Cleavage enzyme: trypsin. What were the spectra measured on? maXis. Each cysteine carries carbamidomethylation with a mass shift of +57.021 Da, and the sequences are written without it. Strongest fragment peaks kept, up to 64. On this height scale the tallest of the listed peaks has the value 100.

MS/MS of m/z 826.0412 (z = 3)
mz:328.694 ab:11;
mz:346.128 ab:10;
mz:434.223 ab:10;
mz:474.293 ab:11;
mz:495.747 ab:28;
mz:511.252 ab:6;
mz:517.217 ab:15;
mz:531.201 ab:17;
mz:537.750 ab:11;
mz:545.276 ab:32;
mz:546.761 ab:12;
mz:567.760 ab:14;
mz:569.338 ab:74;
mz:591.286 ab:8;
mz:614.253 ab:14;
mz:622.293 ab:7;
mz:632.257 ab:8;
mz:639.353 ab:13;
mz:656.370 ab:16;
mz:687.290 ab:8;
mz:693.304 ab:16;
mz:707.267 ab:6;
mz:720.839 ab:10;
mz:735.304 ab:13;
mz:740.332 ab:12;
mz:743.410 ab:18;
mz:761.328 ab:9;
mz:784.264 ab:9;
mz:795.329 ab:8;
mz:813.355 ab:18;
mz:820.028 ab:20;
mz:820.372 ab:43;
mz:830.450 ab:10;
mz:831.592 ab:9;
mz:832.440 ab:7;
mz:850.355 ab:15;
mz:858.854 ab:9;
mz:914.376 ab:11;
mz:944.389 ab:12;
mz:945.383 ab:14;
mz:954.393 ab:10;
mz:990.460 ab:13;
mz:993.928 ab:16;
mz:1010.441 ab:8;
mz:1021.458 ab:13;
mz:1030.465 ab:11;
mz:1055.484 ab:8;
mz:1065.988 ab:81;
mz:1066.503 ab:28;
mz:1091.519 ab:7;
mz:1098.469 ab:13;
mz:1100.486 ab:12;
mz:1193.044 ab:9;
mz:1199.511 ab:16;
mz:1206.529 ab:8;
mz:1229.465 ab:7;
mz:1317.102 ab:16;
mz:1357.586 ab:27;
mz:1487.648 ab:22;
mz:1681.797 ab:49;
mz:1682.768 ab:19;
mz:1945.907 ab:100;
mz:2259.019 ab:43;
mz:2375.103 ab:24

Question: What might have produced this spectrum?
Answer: {"TDEANTYFKEWTCSSSPSLPR": "99%"}

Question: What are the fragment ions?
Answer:
y6²⁺: 328.694
b3: 346.128
y9²⁺: 495.747
b5: 531.201
y10-NH3²⁺: 537.750
int(KEWT): 545.276
y5: 569.338
b6-H2O: 614.253
b6: 632.257
y6-NH3: 639.353
y6: 656.370
b11²⁺: 693.304
b12-NH3²⁺: 735.304
y7: 743.410
b7: 795.329
p-H2O³⁺: 820.028
p-NH3³⁺: 820.372
y8: 830.450
b14-NH3²⁺: 858.854
b16-H2O²⁺: 945.383
b16²⁺: 954.393
y9: 990.460
b17-H2O²⁺: 993.928
y17-H2O²⁺: 1021.458
y17²⁺: 1030.465
y18²⁺: 1065.988
y10: 1091.519
b10: 1199.511
y14: 1681.797
y16: 1945.907
y20: 2375.103